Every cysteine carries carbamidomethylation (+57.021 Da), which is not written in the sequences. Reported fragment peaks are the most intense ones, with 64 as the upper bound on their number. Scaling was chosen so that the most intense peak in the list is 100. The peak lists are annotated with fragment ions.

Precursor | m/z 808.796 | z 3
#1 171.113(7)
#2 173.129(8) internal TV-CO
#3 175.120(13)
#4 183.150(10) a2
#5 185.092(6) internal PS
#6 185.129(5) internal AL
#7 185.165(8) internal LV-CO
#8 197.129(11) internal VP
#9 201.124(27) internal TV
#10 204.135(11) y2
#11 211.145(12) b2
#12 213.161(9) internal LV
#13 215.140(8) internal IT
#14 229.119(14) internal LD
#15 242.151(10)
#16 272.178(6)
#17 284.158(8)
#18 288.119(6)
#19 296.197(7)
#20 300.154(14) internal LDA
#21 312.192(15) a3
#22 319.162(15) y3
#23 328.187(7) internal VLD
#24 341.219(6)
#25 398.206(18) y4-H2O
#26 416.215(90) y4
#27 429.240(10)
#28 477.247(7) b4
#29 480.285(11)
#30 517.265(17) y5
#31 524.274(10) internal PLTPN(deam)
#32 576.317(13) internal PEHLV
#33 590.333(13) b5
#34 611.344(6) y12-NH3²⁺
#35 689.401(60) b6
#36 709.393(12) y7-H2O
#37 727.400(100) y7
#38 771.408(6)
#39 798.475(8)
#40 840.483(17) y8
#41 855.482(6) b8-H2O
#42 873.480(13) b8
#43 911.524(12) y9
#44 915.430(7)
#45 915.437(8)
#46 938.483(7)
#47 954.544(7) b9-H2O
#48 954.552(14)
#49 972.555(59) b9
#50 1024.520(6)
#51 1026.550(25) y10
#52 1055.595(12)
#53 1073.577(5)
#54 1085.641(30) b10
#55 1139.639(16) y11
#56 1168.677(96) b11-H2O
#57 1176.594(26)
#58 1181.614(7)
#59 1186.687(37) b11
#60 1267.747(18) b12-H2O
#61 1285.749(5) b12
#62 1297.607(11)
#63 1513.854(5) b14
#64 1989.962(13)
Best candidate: LPEHLVPSVITVLDALPLTPN(deam)GK, 0.98
PTMs: deamidation on N21
Calculated monoisotopic mass: 2423.3676 Da
Matched intensity: 80%
Bond coverage: 17 of 22
Species: Streptomyces rimosus
Observed mass: 2423.366 Da
Stretches of unproven order: L1-P2, E3-H4, P7-S8, P17-L18, G22-K23

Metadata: Organism: Streptomyces rimosus subsp. rimosus. Sample conditions: material: cells. Proteolytic enzyme: trypsin. Analysis was carried out on Q Exactive HF. Fragment m/z values are singly charged equivalents where a charge could be assigned, and as recorded otherwise.